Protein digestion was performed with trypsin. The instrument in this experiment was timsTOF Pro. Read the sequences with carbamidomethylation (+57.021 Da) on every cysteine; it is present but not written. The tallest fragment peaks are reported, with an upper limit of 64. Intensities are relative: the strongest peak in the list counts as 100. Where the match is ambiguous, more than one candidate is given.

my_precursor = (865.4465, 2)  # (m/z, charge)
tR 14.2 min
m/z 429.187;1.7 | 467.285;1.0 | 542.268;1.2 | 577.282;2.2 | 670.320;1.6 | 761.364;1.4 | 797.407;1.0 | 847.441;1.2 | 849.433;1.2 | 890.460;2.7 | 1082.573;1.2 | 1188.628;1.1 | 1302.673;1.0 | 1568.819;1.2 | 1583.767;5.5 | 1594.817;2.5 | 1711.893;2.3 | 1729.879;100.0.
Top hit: HYGALQGLNKAETAEK - 90%
PTMs: none; Calculated mass: 1728.8795 Da; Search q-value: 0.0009; Neutral mass: 1728.878 Da
Annotated peaks:
m/z 429.187;1.7 "b4" | 467.285;1.0 "?" | 542.268;1.2 "b5" | 577.282;2.2 "y5" | 670.320;1.6 "b6" | 761.364;1.4 "?" | 797.407;1.0 "?" | 847.441;1.2 "?" | 849.433;1.2 "?" | 890.460;2.7 "y8" | 1082.573;1.2 "b10" | 1188.628;1.1 "y11" | 1302.673;1.0 "?" | 1568.819;1.2 "?" | 1583.767;5.5 "b15" | 1594.817;2.5 "?" | 1711.893;2.3 "?" | 1729.879;100.0 "p".